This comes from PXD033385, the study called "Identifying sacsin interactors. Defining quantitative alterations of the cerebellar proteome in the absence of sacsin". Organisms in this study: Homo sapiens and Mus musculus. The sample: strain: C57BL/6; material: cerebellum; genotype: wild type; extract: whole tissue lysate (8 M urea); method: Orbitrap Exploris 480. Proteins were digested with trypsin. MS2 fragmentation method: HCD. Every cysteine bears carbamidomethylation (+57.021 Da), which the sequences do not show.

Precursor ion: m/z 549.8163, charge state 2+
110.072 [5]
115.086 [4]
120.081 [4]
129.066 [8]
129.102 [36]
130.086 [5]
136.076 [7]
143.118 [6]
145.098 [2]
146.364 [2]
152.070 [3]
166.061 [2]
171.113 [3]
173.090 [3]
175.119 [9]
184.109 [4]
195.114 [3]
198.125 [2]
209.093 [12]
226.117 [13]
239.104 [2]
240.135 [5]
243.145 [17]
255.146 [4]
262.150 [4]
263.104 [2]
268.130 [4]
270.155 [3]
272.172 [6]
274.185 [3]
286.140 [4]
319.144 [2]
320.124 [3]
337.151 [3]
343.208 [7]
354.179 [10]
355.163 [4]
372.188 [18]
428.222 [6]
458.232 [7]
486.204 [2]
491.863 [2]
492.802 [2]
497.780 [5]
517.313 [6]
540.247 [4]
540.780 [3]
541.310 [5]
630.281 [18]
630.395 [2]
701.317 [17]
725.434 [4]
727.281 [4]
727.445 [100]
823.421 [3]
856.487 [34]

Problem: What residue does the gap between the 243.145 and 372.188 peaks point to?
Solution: That is a gap of 129.043, so it matches glutamate (E) (residue mass 129.043).

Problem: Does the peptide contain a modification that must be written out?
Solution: No modifications to list.

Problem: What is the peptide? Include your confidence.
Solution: NKEPLGATIR (99%)

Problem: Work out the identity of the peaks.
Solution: 175.119 = y1 +R; 517.313 = y5; 630.395 = y6 +L; 727.445 = y7 +P; 856.487 = y8 +E; 492.802 = y9++ +K; 243.145 = b2 +NK; 372.188 = b3 +E; 226.117 = b2-NH3; 354.179 = b3-H2O; 355.163 = b3-NH3; 541.310 = prec-NH3++; 129.066 = int. GA; 143.118 = int. LG-CO; 171.113 = int. LG

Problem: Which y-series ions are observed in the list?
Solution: y1, y5, y6, y7, y8 and y9.

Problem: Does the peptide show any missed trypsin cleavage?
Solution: Yes; the enzyme missed 1, after K2.

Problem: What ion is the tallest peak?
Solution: m/z 727.445 corresponds to y7, i.e. the last 7 residues (PLGATIR), charge 1+.

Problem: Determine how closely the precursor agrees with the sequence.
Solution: The mass error is -1.1 ppm, as the calculated m/z is 549.8169.